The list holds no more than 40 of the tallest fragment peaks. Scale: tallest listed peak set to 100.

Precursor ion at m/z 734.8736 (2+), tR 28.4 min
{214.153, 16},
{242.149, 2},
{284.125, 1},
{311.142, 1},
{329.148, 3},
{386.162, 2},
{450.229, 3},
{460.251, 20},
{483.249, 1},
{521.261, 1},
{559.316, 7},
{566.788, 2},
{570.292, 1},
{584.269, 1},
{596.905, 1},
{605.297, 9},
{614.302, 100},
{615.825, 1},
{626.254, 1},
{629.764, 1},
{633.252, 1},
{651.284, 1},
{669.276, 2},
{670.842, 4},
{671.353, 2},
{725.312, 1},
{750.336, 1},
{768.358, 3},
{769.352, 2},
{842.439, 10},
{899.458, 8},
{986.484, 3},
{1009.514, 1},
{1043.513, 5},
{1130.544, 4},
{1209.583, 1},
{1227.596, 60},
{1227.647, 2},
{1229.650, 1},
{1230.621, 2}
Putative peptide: (+57.02)-ALPSGSGPGEVPTSR - very likely
Calculated monoisotopic mass: 1467.7318 Da
Precursor error: +0.6 ppm
Intensity explained: 90%
Backbone bonds with an ion: 9 of 14
Order not shown by the fragments: P8-E10, P12-R15
Peak annotations: 614.30 = y13++, 1227.60 = y13, 460.25 = y4, 214.15 = a2, 842.44 = y8, 605.30 = y13-H2O++, 899.46 = y9, 559.32 = y5, 1043.51 = y11, 1130.54 = y12, 670.84 = y14++, 329.15 = PSGS internal, 986.48 = y10, 450.23 = y9++, 242.15 = b2, 483.25 = b5, 1209.58 = y13-H2O, 570.29 = b6, 1009.51 = b11, 284.13 = PGE internal

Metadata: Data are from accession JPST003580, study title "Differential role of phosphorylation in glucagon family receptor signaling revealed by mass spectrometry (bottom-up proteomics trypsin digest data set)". Sample: Homo sapiens. Enzymatic digestion was performed using trypsin.